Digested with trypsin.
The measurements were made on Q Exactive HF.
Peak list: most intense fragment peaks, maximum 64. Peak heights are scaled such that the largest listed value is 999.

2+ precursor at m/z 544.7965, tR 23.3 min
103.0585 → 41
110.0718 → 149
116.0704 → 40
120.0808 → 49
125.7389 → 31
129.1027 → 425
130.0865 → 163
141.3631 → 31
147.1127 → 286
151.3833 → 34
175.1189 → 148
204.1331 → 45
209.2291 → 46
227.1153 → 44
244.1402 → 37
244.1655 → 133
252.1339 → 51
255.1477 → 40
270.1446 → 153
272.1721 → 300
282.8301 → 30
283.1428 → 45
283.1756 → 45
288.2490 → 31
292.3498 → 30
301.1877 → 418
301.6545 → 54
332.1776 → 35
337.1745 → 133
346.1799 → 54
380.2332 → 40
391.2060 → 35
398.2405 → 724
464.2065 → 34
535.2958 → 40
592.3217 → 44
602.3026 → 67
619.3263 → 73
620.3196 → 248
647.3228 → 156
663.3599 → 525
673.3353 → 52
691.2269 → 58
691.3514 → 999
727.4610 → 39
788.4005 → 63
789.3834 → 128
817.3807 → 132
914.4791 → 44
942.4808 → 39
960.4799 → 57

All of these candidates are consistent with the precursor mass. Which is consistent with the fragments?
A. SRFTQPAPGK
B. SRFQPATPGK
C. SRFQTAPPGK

C, which is SRFQTAPPGK. Matching b and y ions: 8 for A, 7 for B and 11 for C.

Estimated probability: 0.99
Identified fragments: imm. F 120.0808 | y1-H2O 129.1027 | y1-NH3 130.0865 | y1 147.1127 | y2 204.1331 | b2-NH3 227.1153 | b2 244.1402 | PPG internal 252.1339 | TAP internal 270.1446 | y3-H2O 283.1756 | y3 301.1877 | b5-H2O^2+ 301.6545 | b6-H2O^2+ 337.1745 | b6^2+ 346.1799 | b3 391.2060 | y4 398.2405 | a5 592.3217 | b5-H2O 602.3026 | b5 620.3196 | a6 663.3599 | b6-H2O 673.3353 | b6 691.3514 | b7 788.4005 | a9 914.4791 | b9 942.4808